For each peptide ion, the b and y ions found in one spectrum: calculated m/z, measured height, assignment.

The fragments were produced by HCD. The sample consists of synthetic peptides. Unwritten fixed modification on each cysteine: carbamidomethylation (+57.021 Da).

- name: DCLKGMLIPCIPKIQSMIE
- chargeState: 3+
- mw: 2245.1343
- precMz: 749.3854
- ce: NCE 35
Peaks
148.0604 (999) = y1
261.1445 (750) = y2
276.0649 (219) = b2
389.1489 (142) = b3
392.1850 (23) = y3
409.6986 (35) = b7(2+)
466.2406 (36) = b8(2+)
473.2573 (33) = y8(2+)
517.2439 (23) = b4
574.2654 (51) = b5
658.3411 (110) = y11(2+)
705.3058 (181) = b6
720.3597 (26) = y6
818.3899 (511) = b7
927.9855 (64) = b16(2+)
929.5036 (43) = y16(2+)
931.4740 (674) = b8
945.5074 (307) = y8
993.5058 (240) = b17(2+)
1058.5914 (56) = y9
1188.5574 (57) = b10
1301.6415 (84) = b11
1315.6748 (65) = y11
END

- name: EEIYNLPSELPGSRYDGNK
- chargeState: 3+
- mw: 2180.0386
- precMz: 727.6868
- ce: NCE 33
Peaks
147.1128 (204) = y1
259.0925 (624) = b2
261.1557 (47) = y2
318.1772 (132) = y3
372.1765 (130) = b3
497.2411 (132) = y9(2+)
553.7831 (79) = y10(2+)
596.2675 (34) = y5
618.3044 (48) = y11(2+)
649.2828 (46) = b5
661.8204 (103) = y12(2+)
710.3468 (999) = y13(2+)
762.3668 (51) = b6
766.8888 (214) = y14(2+)
793.3965 (55) = b14(2+)
823.9103 (90) = y15(2+)
905.4420 (99) = y16(2+)
993.4749 (829) = y9
1106.5588 (132) = y10
1322.6335 (76) = y12
1419.6863 (214) = y13
END

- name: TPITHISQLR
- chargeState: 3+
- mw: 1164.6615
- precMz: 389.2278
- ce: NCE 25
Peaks
175.1190 (115) = y1
199.1077 (93) = b2
288.2030 (54) = y2
308.6925 (52) = y5(2+)
312.1918 (52) = b3
332.1949 (55) = b6(2+)
377.2219 (325) = y6(2+)
416.2616 (118) = y3
427.7458 (464) = y7(2+)
484.2878 (714) = y8(2+)
503.2936 (646) = y4
532.8142 (999) = y9(2+)
550.2984 (106) = b5
616.3777 (245) = y5
753.4366 (86) = y6
854.4843 (135) = y7
END

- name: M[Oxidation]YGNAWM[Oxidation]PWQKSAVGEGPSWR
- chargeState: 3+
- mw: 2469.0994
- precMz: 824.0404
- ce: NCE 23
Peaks
175.1190 (74) = y1
311.1060 (343) = b2
368.1275 (144) = b3
482.1704 (139) = b4
545.2831 (77) = y4
553.2075 (241) = b5
587.3042 (234) = y11(2+)
602.3045 (283) = y5
651.3335 (95) = y12(2+)
731.3471 (106) = y6
739.2868 (87) = b6
756.8235 (61) = b12(2+)
788.3686 (827) = y7
792.8995 (963) = y14(2+)
841.8763 (96) = b14(2+)
866.4172 (360) = y15(2+)
886.3222 (133) = b7
887.4370 (399) = y8
958.4741 (142) = y9
959.4568 (683) = y16(2+)
994.9754 (386) = y17(2+)
1045.5061 (201) = y10
1051.9969 (254) = y18(2+)
1080.5076 (999) = y19(2+)
1162.0393 (184) = y20(2+)
1584.7917 (82) = y14
END

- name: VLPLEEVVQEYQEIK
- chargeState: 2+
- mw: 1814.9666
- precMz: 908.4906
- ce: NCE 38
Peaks
147.1128 (329) = y1
213.1598 (301) = b2
260.1969 (290) = y2
310.2125 (120) = b3
389.2395 (117) = y3
469.2349 (999) = y7(2+)
517.2980 (219) = y4
568.3033 (476) = y9(2+)
680.3614 (375) = y5
681.3818 (256) = b6
809.4039 (197) = y6
937.4625 (349) = y7
1036.5310 (403) = y8
1135.5994 (249) = y9
1264.6420 (131) = y10
1393.6846 (146) = y11
END